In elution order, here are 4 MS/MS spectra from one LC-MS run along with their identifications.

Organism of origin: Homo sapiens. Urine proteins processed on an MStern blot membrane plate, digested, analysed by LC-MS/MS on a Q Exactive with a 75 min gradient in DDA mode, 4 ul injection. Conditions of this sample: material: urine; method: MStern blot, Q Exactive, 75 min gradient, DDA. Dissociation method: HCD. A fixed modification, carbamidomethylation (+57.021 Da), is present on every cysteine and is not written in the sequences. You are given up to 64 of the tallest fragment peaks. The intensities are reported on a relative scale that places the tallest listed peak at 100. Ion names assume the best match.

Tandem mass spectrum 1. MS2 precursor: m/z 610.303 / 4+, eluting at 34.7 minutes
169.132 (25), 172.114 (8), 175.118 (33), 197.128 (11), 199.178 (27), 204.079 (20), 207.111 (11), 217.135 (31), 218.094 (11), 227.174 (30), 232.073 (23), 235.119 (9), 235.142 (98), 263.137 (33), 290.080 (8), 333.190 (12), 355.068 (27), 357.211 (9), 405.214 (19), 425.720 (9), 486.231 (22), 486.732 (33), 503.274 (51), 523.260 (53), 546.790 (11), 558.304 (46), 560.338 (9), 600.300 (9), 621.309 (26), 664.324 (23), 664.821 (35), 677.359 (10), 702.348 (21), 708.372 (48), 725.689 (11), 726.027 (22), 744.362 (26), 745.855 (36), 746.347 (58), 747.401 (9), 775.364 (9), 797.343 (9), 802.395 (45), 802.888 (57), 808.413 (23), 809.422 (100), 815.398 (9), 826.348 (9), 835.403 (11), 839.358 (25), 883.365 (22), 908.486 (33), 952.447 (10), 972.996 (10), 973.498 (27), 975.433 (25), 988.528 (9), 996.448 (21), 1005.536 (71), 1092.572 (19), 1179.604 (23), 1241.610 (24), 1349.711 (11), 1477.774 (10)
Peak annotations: 708.372 y6, 809.422 y7, 405.214 y7^2, 908.486 y8, 1005.536 y9, 503.274 y9^2, 1092.572 y10, 546.790 y10^2, 1179.604 y11, 1349.711 y13, 1477.774 y14, 725.689 y20^3, 263.137 b2, 235.142 a2, 726.027 y20^3 iso1
Best hit: VYACEVTHQGLSSPVTKSFNRG at M+1 (confidence 85%)
Mods: only the fixed ones | Calculated monoisotopic mass: 2436.1856 Da | Precursor neutral mass: 2437.183 Da (M+1 peak)

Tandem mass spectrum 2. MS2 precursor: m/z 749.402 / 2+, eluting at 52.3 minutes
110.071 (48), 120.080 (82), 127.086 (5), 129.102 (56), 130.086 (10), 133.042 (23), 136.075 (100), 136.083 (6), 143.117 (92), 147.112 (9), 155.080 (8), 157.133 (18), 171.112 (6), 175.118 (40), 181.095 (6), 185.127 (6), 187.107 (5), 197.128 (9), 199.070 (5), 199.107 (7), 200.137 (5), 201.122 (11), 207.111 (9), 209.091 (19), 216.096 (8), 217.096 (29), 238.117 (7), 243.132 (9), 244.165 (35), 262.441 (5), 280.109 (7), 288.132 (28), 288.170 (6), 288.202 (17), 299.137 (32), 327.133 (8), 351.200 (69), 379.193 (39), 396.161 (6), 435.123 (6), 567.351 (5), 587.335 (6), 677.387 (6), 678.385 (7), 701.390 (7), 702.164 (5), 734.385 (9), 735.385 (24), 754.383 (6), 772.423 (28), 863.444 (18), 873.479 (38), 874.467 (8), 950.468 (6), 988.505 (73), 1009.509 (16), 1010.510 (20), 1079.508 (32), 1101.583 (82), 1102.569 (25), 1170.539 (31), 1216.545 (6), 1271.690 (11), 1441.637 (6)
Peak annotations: 175.118 y1, 288.202 y2, 701.390 y6, 772.423 y7, 873.479 y8, 988.505 y9, 1101.583 y10, 1271.690 y12, 1010.510 b10, 209.091 b2-H2O, 379.193 b4-H2O, 199.107 a2
Best hit: EPGILDTANVEALR (confidence 99%)
Mods: none | Calculated monoisotopic mass: 1496.7835 Da | Species: Homo sapiens | Precursor neutral mass: 1496.789 Da

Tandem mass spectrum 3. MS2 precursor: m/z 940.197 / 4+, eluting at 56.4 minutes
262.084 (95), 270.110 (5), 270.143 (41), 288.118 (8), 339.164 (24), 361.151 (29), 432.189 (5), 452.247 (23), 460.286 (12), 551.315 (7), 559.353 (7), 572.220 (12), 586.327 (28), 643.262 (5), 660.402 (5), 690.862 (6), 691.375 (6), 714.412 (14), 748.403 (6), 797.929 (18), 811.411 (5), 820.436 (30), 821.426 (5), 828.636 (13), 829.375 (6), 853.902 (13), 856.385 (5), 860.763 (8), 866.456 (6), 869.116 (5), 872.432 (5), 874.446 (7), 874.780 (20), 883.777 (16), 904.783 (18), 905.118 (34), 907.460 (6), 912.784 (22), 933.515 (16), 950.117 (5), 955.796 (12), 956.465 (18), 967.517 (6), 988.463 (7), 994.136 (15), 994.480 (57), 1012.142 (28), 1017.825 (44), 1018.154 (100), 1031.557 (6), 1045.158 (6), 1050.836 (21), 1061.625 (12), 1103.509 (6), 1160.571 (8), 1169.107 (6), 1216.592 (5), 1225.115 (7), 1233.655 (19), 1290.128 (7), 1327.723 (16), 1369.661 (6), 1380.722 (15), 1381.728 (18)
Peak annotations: 460.286 y4, 559.353 y5, 660.402 y6, 820.436 y7, 933.515 y8, 1061.625 y9, 1233.655 y11, 1380.722 y12, 690.862 y12^2, 797.929 y14^2, 866.456 y15^2, 1225.115 y21^2, 883.777 y23^3, 912.784 y24^3, 955.796 y25^3, 994.136 y26^3, 1017.825 y27^3, 1050.836 y28^3, 1216.592 y21-NH3^2, 270.110 internal ESA-H2O, 288.118 internal ESA, 361.151 internal TCV, 432.189 internal TCVA, 1018.154 y27^3 iso1, 1381.728 y12 iso1
Best hit: FAKTCVADESAENCDKSLHTLFGDKLCTVATLR (confidence 90%)
Mods: only the fixed ones | Calculated monoisotopic mass: 3756.7910 Da | Species: Homo sapiens | Precursor neutral mass: 3756.759 Da

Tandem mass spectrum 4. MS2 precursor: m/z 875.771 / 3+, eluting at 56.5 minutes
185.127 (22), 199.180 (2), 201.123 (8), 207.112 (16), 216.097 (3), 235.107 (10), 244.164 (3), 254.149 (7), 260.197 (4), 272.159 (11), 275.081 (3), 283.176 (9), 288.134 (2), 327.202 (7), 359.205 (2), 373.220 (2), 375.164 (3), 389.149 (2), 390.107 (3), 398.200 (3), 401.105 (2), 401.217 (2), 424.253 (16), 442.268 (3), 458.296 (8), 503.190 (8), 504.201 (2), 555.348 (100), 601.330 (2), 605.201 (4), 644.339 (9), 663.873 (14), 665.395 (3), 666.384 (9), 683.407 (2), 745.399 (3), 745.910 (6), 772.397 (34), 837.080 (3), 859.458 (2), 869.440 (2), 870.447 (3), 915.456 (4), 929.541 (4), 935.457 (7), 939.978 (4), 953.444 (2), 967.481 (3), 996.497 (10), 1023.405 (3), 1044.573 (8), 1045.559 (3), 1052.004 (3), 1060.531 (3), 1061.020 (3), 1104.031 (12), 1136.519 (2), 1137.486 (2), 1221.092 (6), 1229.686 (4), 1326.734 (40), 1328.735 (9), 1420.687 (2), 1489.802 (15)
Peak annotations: 260.197 y2, 458.296 y4, 555.348 y5, 683.407 y6, 929.541 y8, 1044.573 y9, 1229.686 y11, 1326.734 y12, 663.873 y12^2, 1489.802 y13, 745.399 y13^2, 859.458 y15^2, 996.497 y17^2, 1060.531 y18^2, 1104.031 y19^2, 1221.092 y21^2, 185.127 b2, 272.159 b3, 1023.405 b9, 665.395 y6-H2O, 666.384 y6-NH3, 1052.004 y18-NH3^2, 254.149 b3-H2O, 401.217 b4-H2O, 244.164 a3, 207.112 internal SF-CO, 216.097 internal SQ, 235.107 internal SF, 275.081 internal NC, 283.176 internal PGK, 327.202 internal PTK, 389.149 internal CDI, 390.107 internal NCD, 398.200 internal PGKD, 424.253 internal PPTK, 503.190 internal NCDI, 644.339 internal PGKDFV
Best hit: IASFSQNCDIYPGKDFVQPPTKI (confidence 99%)
Mods: only the fixed ones | Calculated monoisotopic mass: 2624.2945 Da | Species: Homo sapiens | Precursor neutral mass: 2624.291 Da